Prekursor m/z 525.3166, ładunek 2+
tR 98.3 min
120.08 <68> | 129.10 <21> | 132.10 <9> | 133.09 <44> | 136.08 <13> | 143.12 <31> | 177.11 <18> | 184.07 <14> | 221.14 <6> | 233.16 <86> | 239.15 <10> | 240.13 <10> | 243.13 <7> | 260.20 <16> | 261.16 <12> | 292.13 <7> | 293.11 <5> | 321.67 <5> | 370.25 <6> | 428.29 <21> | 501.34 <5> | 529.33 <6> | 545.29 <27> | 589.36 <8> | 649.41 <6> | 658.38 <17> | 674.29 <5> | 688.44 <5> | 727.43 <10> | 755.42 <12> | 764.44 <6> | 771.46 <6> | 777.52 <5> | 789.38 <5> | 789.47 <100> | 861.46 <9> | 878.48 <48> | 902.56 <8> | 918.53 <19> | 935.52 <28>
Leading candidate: FISIKVTEL
Certainty: 0.70
Close rivals: FLSIKVTEL, probability 0.30
The I/L forms fit the peaks equally well.
Ion assignments for the leading candidate: {"y1": 132.10, "y5": 589.36, "y8": 902.56, "b2": 261.16, "b6": 688.44, "b8": 918.53, "y2-H2O": 243.13, "a2": 233.16, "int SIKV": 428.29, "imm(F)": 120.08}

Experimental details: Sampled organism(s): Homo sapiens. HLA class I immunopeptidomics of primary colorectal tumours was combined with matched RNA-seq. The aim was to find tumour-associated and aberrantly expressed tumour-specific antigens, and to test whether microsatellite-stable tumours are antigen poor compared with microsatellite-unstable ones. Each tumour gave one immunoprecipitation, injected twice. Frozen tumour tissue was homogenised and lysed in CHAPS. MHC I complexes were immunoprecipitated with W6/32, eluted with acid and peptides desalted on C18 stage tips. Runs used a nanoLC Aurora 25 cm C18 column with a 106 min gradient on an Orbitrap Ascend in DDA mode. Recorded for this sample: material: primary tumor tissue (colon); clinical group: colorectal adenocarcinoma; extract: HLA class I peptides (W6/32 immunoprecipitation). Which protease was used? None; the peptides were measured undigested. The mass spectrometer was Orbitrap Ascend.